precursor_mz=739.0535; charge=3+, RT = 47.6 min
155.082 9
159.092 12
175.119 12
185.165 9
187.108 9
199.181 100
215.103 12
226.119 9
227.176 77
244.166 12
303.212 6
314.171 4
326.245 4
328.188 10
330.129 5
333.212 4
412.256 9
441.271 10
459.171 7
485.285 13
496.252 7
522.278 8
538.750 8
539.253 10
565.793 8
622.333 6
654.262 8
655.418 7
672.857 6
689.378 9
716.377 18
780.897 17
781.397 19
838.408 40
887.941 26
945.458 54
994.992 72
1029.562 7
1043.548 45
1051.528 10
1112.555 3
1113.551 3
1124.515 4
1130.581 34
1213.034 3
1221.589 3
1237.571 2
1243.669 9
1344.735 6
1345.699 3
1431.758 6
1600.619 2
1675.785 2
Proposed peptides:
1) LLVDVDESTLSPEEQKERK (0.99)
PTMs: none | Elemental formula: C94H159N25O36 | Theoretical neutral mass: 2214.1380 Da | Share of listed intensity explained: 80% | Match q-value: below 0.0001 | Protein: Splicing factor 3B subunit 1 (Sf3b1, Q99NB9) | Position in protein: 478-496 | Protein's organism: Mus musculus | Observed mass: 2214.139 Da | Residues the ladder does not order: P12-E17, R18-K19
Peak assignments: [(303.212, "y(2)"), (1043.548, "y(8)"), (522.278, "y(8)^2"), (1130.581, "y(9)"), (565.793, "y(9)^2"), (1243.669, "y(10)"), (622.333, "y(10)^2"), (1344.735, "y(11)"), (672.857, "y(11)^2"), (1431.758, "y(12)"), (716.377, "y(12)^2"), (780.897, "y(13)^2"), (1675.785, "y(14)"), (838.408, "y(14)^2"), (887.941, "y(15)^2"), (945.458, "y(16)^2"), (994.992, "y(17)^2"), (1051.528, "y(18)^2"), (227.176, "b(2)"), (326.245, "b(3)"), (441.271, "b(4)"), (1112.555, "y(9)-H2O"), (1113.551, "y(9)-NH3"), (199.181, "a(2)"), (187.108, "internal VD-CO"), (215.103, "internal VD"), (314.171, "internal VDV"), (328.188, "internal LVD"), (330.129, "internal DVD"), (459.171, "internal DVDE"), (781.397, "y(13)^2 M+1")]

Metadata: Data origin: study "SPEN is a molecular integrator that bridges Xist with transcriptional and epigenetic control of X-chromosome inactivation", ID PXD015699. The sample is from Mus musculus. The sample: material: nuclear extract; extract: GFP-trap immunoprecipitate. The peptides come from proteins digested with trypsin. Spectra were acquired by HCD fragmentation; the instrument was Q Exactive HF-X.